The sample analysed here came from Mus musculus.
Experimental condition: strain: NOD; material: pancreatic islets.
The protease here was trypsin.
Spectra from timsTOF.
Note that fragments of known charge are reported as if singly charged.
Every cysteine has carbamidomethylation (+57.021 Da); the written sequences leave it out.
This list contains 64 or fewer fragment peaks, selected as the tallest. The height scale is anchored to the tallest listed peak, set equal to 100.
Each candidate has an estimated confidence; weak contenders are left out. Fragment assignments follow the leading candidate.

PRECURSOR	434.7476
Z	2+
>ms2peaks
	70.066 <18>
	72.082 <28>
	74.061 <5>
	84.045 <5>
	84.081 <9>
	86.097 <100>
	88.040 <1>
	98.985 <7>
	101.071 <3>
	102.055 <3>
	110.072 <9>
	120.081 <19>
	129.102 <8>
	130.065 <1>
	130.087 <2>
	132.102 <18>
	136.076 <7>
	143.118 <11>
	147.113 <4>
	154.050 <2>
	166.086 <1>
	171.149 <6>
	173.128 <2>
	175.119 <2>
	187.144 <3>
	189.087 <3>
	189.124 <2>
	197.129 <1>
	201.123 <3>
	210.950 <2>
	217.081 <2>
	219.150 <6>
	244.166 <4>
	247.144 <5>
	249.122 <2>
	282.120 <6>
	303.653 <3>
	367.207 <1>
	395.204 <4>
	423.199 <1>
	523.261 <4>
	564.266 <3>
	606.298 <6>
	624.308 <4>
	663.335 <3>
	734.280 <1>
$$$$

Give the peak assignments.
86.10 imm. L/I; 132.10 y(1); 110.07 imm. H; 606.30 b(6)-H2O; 282.12 b(3); 84.05 imm. Q-NH3; 74.06 imm. T; 624.31 b(6); 395.20 b(4); 523.26 b(5); 101.07 imm. Q; 303.65 b(6)-H2O++; 367.21 a(4)

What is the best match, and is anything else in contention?
1) SGHIQTLL	near certain

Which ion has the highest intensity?
The signal at m/z 86.097 is annotated imm. L/I: the immonium ion of leucine or isoleucine.